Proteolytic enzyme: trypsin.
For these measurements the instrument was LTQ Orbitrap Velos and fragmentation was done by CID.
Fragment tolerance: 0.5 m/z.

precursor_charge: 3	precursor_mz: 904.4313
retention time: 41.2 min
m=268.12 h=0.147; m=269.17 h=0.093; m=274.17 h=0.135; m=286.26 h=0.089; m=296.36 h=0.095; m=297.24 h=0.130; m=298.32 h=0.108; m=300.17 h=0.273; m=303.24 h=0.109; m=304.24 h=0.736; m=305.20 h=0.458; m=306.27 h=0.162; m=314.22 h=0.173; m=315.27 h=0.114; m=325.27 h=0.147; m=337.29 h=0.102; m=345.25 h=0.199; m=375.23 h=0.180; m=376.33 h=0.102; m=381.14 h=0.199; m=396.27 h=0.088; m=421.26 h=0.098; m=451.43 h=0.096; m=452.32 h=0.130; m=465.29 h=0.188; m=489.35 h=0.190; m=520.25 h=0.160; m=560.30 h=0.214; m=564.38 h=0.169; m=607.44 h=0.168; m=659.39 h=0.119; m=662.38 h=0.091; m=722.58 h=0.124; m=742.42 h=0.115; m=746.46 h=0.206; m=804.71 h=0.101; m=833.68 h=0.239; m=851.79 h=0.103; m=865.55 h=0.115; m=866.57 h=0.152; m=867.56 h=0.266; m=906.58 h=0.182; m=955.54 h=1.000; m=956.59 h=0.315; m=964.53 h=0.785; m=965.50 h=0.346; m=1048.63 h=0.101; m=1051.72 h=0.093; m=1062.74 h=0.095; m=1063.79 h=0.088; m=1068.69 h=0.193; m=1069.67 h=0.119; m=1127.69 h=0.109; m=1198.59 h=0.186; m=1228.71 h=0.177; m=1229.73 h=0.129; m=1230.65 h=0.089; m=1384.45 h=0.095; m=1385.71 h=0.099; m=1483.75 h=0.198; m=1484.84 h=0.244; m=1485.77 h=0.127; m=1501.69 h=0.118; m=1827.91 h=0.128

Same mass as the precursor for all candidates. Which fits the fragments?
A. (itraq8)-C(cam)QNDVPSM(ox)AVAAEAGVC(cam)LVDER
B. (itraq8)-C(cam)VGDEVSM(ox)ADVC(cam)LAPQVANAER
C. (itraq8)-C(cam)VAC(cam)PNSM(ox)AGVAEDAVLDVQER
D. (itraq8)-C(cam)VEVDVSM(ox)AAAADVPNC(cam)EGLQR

Best fit: B

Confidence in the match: very high, 99%
Annotation:
m/z 286.26: y(2)-H2O
m/z 304.24: y(2)
m/z 375.23: y(3)
m/z 465.29: b(1)
m/z 489.35: y(4)
m/z 560.30: y(5)
m/z 564.38: b(2)
m/z 659.39: y(6)
m/z 742.42: b(11)++
m/z 865.55: b(5) or y(16)-H2O++
m/z 867.56: y(8)-NH3
m/z 955.54: y(9)
m/z 956.59: y(9) 13C
m/z 964.53: b(6)
m/z 965.50: b(6) 13C
m/z 1068.69: y(10)
m/z 1069.67: y(10) 13C
m/z 1198.59: b(8)
m/z 1228.71: y(11)
m/z 1229.73: y(11) 13C
m/z 1483.75: b(11)
m/z 1827.91: b(14)